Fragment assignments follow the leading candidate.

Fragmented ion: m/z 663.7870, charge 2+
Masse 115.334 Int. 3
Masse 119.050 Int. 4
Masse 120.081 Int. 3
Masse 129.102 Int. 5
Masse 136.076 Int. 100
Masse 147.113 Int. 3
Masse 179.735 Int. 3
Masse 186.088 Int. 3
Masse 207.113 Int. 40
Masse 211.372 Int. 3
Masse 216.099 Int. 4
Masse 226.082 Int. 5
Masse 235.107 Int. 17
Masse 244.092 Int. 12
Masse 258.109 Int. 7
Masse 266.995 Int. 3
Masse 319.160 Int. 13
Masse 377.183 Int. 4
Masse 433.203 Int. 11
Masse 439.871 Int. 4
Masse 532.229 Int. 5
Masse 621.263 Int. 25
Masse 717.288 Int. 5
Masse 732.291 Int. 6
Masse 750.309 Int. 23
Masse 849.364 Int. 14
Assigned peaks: {"147.113": "y1 +K", "319.160": "y3 +GD", "433.203": "y4 +N", "621.263": "y6 +GM", "750.309": "y7 +E", "849.364": "y8 +V", "235.107": "b2 +YA", "129.102": "y1-H2O", "732.291": "y7-H2O", "207.113": "a2", "186.088": "int AN", "216.099": "int NE-CO", "226.082": "int NE-H2O", "244.092": "int NE", "136.076": "immonium Y"}
Top hit: YANEVEGMNGDK
Certainty: 99%
Also possible: none
Molecular formula: C54H83N15O22S | Monoisotopic mass: 1325.5558 Da | Mass error: +2.8 ppm | Protein: Phosphatase/nucleotidase (TPE_0660, S6A320) | Protein positions: 291-302

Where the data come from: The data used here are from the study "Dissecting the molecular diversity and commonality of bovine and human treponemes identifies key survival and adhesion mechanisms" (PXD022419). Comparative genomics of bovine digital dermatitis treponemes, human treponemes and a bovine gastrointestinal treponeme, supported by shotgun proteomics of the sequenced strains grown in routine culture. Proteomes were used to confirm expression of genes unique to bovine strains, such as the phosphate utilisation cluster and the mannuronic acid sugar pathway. Experimental condition: organism: Treponema pedis; material: cell pellet. The protein sample was treated with trypsin for digestion. The instrument was Q Exactive.